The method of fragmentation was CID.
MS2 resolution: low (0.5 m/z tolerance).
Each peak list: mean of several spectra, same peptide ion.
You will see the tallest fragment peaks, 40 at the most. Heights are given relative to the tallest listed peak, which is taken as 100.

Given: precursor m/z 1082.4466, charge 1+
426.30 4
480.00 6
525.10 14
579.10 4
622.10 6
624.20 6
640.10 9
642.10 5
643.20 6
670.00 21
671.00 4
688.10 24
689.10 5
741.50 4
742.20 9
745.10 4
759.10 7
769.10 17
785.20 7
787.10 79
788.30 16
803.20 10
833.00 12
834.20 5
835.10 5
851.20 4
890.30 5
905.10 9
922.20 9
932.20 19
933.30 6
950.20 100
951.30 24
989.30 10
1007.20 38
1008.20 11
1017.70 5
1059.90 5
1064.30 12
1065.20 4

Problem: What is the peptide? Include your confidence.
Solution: YFDFDVYGG (confidence 99%)

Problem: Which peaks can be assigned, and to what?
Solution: {"b7": 950.20, "b6": 787.10, "b8": 1007.20, "b5": 688.10, "b7 isotope": 951.30, "b5-H2O": 670.00, "b7-H2O": 932.20, "b6-H2O": 769.10, "parent-H2O": 1064.30, "b8 isotope": 1008.20, "b8-H2O": 989.30, "a7": 922.20, "b7-H2O isotope": 933.30, "b5 isotope": 689.10, "b5-H2O isotope": 671.00}

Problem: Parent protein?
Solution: Histidine-binding periplasmic protein (hisJ, P0AEU0), residues 252 to 260.

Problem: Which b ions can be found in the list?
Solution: b5, b6, b7 and b8.